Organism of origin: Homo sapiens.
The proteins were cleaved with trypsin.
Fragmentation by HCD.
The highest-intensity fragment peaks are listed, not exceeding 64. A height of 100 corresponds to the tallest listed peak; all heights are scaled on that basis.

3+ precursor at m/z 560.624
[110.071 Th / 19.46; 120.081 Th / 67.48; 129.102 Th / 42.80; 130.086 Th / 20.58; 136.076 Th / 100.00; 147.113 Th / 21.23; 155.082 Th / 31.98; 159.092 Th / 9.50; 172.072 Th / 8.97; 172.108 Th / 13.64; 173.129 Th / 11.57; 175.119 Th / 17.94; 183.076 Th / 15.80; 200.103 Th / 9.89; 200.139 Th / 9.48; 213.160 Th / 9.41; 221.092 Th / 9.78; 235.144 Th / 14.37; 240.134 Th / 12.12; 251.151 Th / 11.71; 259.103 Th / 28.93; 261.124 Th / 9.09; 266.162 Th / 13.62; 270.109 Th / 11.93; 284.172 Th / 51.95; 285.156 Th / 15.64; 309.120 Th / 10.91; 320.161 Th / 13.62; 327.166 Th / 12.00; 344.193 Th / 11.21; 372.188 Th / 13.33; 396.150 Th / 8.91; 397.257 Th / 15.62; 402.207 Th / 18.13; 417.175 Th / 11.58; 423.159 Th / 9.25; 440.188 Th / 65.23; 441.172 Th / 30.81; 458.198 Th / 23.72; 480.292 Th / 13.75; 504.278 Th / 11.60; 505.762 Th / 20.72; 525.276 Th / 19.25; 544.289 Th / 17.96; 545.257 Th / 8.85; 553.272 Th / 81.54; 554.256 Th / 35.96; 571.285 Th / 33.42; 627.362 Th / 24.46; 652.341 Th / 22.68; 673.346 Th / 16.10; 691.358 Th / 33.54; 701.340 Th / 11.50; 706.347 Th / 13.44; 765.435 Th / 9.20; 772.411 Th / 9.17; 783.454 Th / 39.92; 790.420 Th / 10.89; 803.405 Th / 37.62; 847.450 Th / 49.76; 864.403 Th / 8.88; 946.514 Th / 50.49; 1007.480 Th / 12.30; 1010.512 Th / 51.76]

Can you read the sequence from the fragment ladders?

Given a precursor m/z of 560.624 and a charge of 3+, the neutral mass equals 1678.850 Da.

Stepping through the y ions from the C-terminus, beginning from water plus a proton (19.018):
y1 147.113: +128.095 = K
y2 284.172: +137.059 = H
y3 397.257: +113.085 = L/I
y4 544.289: +147.032 = M(+15.99)
y5 691.358: +147.069 = F
y6 790.420: +99.062 = V
y7 847.450: +57.030 = G
y8 1010.512: +163.062 = Y
Last y -> MH+ (whole peptide): 669.35 = an unassigned stretch

b ions read from the N-terminal end; the starting point is a proton (1.007):
b2 200.103: +199.096 = a mass that would fit A + Q
b 458.198: +258.095 = perhaps E + E
b 571.285: +113.087 = L/I

The complement of y 1010.512 lies 99.07 from b 571.285: V

That gives {199.096}{258.095}LVYGVFM(ox)LHK; these steps do not settle the rest. I and L are not distinguished.

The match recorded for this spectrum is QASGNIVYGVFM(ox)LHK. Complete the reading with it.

- QA: calculated 199.096, observed 199.096
- SGN: calculated 258.096, observed 258.095
Peptide mass: 1678.850 Da (calculated).

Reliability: confident, 99%
Assigned peaks: 110.071 -> imm. H; 120.081 -> imm. F; 129.102 -> y1-H2O; 130.086 -> y1-NH3; 136.076 -> imm. Y; 147.113 -> y1; 172.072 -> internal-GN; 172.108 -> a2; 183.076 -> b2-NH3; 200.103 -> b2; 213.160 -> internal-IV; 221.092 -> internal-YG; 251.151 -> internal-LH; 259.103 -> internal-SGN; 266.162 -> y2-H2O; 270.109 -> b3-NH3; 284.172 -> y2; 285.156 -> internal-GNI; 320.161 -> internal-VYG; 372.188 -> internal-SGNI; 397.257 -> y3; 440.188 -> b5-H2O; 441.172 -> b5-NH3; 458.198 -> b5; 480.292 -> y4-CH4SO; 505.762 -> y8++; 544.289 -> y4; 545.257 -> internal-FM(ox)LH; 553.272 -> b6-H2O; 554.256 -> b6-NH3; 571.285 -> b6; 627.362 -> y5-CH4SO; 652.341 -> b7-H2O; 691.358 -> y5; 783.454 -> y7-CH4SO; 790.420 -> y6; 847.450 -> y7; 946.514 -> y8-CH4SO; 1010.512 -> y8